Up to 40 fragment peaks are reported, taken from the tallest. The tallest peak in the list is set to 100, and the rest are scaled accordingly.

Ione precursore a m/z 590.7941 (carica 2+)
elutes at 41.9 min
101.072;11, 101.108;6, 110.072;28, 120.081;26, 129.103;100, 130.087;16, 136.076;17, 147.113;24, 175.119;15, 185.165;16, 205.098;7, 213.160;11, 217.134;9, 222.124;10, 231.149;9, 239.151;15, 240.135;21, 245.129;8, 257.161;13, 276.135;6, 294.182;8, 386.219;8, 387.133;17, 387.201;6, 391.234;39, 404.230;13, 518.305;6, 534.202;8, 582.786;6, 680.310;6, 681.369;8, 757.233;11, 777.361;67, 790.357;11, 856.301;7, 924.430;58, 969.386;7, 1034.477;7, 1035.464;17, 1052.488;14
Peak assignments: 147.113 -> y_1 +K, 294.182 -> y_2 +F, 391.234 -> y_3 +P, 680.310 -> y_5 +C(cam)E, 777.361 -> y_6 +P, 924.430 -> y_7 +F, 1052.488 -> y_8 +Q, 257.161 -> b_2 +KQ, 404.230 -> b_3 +F, 790.357 -> b_6 +PC(cam)E, 1034.477 -> b_8 +PF, 129.103 -> y_1-H2O, 130.087 -> y_1-NH3, 1035.464 -> y_8-NH3, 239.151 -> b_2-H2O, 240.135 -> b_2-NH3, 386.219 -> b_3-H2O, 387.201 -> b_3-NH3, 101.108 -> a_1, 217.134 -> FP-CO internal, 245.129 -> FP internal, 276.135 -> QF internal, 387.133 -> PC(cam)E internal, 534.202 -> FPC(cam)E internal, 101.072 -> Imm-Q, 120.081 -> Imm-F
Possible sequences:
1) KQFPC(cam)EPFK (99%)
Modified residues: carbamidomethylation on C5; Elemental formula: C55H81N13O14S; Calculated monoisotopic mass: 1179.5747 Da; Mass error: -0.9 ppm; Share of listed intensity explained: 77%; Bonds covered: 7 of 8; From protein: Aspartate--tRNA ligase, cytoplasmic (DARS1, P14868); Residues: 330-338; Measured neutral mass: 1179.574 Da

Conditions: Organism(s): Homo sapiens. Fragmentation type: HCD.